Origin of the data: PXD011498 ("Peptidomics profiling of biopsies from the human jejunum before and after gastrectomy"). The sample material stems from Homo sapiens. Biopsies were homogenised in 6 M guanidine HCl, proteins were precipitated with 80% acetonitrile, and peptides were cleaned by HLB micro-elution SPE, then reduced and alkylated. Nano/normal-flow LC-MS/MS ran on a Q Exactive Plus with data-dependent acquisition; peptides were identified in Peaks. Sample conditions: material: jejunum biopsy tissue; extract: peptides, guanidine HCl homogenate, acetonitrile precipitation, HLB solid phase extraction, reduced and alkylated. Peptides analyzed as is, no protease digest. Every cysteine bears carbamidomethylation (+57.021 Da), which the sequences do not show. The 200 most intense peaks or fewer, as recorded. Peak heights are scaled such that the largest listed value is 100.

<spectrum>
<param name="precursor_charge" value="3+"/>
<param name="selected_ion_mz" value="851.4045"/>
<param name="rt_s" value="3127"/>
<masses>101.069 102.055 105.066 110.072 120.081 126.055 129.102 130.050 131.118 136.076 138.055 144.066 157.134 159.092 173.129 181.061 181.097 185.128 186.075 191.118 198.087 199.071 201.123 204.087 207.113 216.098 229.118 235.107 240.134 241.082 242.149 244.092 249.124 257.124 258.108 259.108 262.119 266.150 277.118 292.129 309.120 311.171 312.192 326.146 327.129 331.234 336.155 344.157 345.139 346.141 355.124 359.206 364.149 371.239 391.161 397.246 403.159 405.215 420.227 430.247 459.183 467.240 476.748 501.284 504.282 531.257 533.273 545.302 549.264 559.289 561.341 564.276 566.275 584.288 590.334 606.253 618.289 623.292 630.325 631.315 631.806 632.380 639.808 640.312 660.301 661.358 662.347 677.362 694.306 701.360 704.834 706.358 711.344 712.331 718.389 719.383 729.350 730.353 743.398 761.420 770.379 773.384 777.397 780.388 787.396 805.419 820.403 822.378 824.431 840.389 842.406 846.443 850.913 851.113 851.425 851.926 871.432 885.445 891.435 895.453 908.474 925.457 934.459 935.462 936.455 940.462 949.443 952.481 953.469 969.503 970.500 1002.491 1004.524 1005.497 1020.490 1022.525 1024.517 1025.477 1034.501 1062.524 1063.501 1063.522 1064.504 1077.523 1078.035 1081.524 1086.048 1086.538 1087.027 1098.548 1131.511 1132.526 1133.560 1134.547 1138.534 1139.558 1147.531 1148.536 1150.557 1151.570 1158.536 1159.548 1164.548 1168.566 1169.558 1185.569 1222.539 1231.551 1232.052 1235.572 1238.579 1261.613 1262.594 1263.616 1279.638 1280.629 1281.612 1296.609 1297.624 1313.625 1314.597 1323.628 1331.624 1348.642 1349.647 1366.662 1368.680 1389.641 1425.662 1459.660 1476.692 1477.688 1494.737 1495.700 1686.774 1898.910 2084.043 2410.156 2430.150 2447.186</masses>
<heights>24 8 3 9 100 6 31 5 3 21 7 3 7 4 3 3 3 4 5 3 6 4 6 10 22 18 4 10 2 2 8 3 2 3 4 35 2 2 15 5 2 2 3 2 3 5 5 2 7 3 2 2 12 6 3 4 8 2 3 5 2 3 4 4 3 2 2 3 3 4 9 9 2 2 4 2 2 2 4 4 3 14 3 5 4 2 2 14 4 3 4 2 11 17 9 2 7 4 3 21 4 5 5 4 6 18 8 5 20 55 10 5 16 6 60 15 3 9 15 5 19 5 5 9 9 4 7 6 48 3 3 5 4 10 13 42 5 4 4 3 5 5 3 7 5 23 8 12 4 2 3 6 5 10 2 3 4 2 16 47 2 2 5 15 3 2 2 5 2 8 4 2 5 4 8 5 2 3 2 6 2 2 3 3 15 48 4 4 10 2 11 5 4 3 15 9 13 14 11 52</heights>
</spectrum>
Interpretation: [+42.0106]-SFSGKYQLQSQENFEAFMKAIG
Est. probability: 0.90
Not ruled out: nothing close
Mods: acetylation on the N-terminus
Monoisotopic mass: 2551.2053 Da
Mass error: -5.3 ppm
Matched intensity: 39%
Bonds covered: 12 of 21
Protein match: Fatty acid-binding protein, liver (FABP1, P07148)
Residues: 2-23
Taxon: Homo sapiens
Residues whose order the peaks leave open: G4-K5, N13-F14, E15-G22
Fragment assignments: 120.08: immonium F | 840.39: b7 | 953.47: b8 | 1366.66: y12-H2O | 259.11: b2-H2O | 1081.52: b9 | 207.11: int(FS-CO) | 136.08: immonium Y | 216.10: int(QS) | 712.33: b6 | 1150.56: b10-H2O | 1168.57: b10 | 277.12: b2 | 1686.77: b14 | 364.15: b3 | 1086.54: y19-NH3^2 | 1425.66: b12 | 235.11: int(FS) | 935.46: b8-H2O | 564.28: y10^2 | 242.15: y3-H2O | 1086.05: y19-H2O^2 | 102.06: a1 | 403.16: b4-H2O | 345.14: int(SQE) | 157.13: int(AI-CO) | 198.09: int(QS-H2O) | 640.31: b11-H2O^2 isotope | 292.13: int(YQ) | 822.38: b7-H2O | 336.16: a3 | 1002.49: y17^2 | 130.05: b1 | 1063.52: b9-H2O | 1238.58: y11-H2O | 258.11: int(QE) | 185.13: int(AI) | 244.09: int(EN) | 639.81: b11-H2O^2 | 327.13: int(SQE-H2O) | 549.26: b5 | 346.14: int(SQE) isotope | 1296.61: b11 | 420.23: int(KYQ) | 391.16: int(ENF) | 249.12: a2 | 1297.62: b11 isotope | 262.12: int(NF) | 405.22: int(YQL) | 533.27: int(YQLQ) | 531.26: b5-H2O | 326.15: int(QSQ-H2O) | 459.18: int(SQEN) | 344.16: int(QSQ)